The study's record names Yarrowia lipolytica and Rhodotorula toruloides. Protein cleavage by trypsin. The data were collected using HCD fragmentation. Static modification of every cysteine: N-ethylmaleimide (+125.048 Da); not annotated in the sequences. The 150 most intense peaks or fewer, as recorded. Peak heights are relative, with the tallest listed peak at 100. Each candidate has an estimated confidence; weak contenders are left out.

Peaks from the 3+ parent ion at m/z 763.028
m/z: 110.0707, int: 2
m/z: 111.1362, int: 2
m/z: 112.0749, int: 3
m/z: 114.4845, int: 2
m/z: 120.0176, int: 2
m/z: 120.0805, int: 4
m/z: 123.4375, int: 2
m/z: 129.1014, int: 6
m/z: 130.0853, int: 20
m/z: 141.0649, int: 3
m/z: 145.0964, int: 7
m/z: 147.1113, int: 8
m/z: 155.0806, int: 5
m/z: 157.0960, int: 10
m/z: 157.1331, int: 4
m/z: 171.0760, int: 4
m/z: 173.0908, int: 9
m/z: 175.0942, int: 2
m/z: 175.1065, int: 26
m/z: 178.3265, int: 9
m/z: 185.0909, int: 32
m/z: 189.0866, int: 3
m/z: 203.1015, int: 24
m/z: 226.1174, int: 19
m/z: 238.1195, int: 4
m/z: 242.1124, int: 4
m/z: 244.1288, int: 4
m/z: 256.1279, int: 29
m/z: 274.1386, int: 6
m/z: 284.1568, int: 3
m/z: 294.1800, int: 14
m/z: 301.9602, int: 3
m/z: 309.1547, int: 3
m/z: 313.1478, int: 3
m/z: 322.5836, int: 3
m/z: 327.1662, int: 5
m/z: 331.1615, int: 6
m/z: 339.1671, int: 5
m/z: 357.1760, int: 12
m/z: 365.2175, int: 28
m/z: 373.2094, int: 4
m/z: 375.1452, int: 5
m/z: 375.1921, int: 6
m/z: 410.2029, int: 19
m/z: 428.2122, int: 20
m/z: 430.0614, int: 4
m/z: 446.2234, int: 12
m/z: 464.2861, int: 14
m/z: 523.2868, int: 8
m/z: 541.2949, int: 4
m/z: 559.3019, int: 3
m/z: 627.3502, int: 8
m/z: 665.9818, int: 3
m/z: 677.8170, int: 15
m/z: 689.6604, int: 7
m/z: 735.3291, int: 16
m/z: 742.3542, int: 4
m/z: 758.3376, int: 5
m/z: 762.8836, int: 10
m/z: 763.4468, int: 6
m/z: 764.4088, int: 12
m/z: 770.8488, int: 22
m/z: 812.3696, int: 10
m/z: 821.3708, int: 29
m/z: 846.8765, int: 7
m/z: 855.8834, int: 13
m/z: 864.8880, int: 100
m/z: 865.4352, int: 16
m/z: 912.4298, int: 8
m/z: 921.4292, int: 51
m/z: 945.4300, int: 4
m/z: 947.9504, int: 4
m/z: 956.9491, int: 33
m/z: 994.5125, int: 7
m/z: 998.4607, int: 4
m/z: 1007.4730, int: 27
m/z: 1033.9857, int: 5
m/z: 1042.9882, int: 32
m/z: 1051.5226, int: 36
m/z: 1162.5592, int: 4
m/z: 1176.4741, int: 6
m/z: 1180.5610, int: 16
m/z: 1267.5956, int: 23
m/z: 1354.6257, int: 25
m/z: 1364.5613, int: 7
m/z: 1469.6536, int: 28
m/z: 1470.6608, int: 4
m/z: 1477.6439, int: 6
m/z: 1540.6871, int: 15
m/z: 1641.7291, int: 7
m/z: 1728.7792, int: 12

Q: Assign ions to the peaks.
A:
147.1113	y1
294.1800	y2
365.2175	y3
464.2861	y4
627.3502	y5
1051.5226	y9
1180.5610	y10
1267.5956	y11
1354.6257	y12
677.8170	y12²⁺
1469.6536	y13
735.3291	y13²⁺
1540.6871	y14
770.8488	y14²⁺
1641.7291	y15
821.3708	y15²⁺
1728.7792	y16
864.8880	y16²⁺
921.4292	y17²⁺
956.9491	y18²⁺
1007.4730	y19²⁺
1042.9882	y20²⁺
203.1015	b2
274.1386	b3
446.2234	b5
559.3019	b6
129.1014	y1-H2O
130.0853	y1-NH3
1162.5592	y10-H2O
812.3696	y15-H2O²⁺
855.8834	y16-H2O²⁺
912.4298	y17-H2O²⁺
947.9504	y18-H2O²⁺
998.4607	y19-H2O²⁺
1033.9857	y20-H2O²⁺
185.0909	b2-H2O
256.1279	b3-H2O
357.1760	b4-H2O
428.2122	b5-H2O
541.2949	b6-H2O
175.1065	a2
145.0964	internal-TA-CO
155.0806	internal-TA-H2O
171.0760	internal-ST-H2O
173.0908	internal-TA
189.0866	internal-ST
226.1174	internal-ATA-H2O
244.1288	internal-ATA
373.2094	internal-TAIS
110.0707	imm. H
120.0805	imm. F
1470.6608	y13 isotope

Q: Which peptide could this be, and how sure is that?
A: TTATAISTADSSEGETHYVAFK
How sure: very strong